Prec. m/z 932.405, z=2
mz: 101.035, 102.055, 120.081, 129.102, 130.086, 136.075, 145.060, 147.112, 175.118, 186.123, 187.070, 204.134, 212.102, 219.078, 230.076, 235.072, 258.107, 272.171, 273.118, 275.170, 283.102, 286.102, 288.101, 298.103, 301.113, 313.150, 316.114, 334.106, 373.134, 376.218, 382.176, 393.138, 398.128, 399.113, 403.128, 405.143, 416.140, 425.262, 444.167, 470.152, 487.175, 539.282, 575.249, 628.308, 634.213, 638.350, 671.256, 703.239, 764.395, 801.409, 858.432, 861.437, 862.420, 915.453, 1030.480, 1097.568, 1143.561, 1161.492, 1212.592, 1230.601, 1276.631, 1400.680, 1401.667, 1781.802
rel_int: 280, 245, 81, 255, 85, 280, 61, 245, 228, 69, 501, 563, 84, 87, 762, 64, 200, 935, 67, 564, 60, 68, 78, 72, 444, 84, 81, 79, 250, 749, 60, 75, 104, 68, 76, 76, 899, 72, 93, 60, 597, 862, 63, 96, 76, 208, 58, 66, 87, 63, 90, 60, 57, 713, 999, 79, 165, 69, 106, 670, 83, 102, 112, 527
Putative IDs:
- (+43.01)-GEADAM(+15.99)SLDGGYVYTAGK	80%
Observed mass: 1862.795 Da
Assignments: b1 = 101.04 | immonium E = 102.06 | y1-H2O = 129.10 | y1-NH3 = 130.09 | immonium Y = 136.08 | y1 = 147.11 | y2-H2O = 186.12 | internal AD = 187.07 | y2 = 204.13 | internal AM(+15.99) = 219.08 | b2 = 230.08 | internal M(+15.99)S = 235.07 | internal ADA = 258.11 | a3 = 273.12 | y3 = 275.17 | b3-H2O = 283.10 | internal EAD-H2O = 298.10 | b3 = 301.11 | internal EAD = 316.11 | internal DAM(+15.99) = 334.11 | y4 = 376.22 | internal DGGY = 393.14 | b4-H2O = 398.13 | internal ADAM(+15.99) = 405.14 | b4 = 416.14 | b5 = 487.18 | y5 = 539.28 | b6 = 634.21 | y6 = 638.35 | b7-H2O = 703.24 | y7 = 801.41 | y8 = 858.43 | y9 = 915.45 | y10 = 1030.48 | y11 = 1143.56 | y12-H2O = 1212.59 | y12 = 1230.60

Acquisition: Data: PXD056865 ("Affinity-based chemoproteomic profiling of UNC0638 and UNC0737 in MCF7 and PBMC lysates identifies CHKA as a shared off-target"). The biological material was derived from Homo sapiens. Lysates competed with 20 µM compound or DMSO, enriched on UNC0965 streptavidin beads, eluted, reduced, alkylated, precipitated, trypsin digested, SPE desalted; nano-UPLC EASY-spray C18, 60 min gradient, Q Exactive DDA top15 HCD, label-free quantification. Experimental condition: strain: peripheral blood mononuclear cells; material: whole cell lysate; extract: affinity pull-down on immobilised UNC0965 (biotinylated UNC0638). Peptides were generated by digestion with trypsin. MS/MS acquired on Q Exactive. Note that fragments of known charge are reported as if singly charged.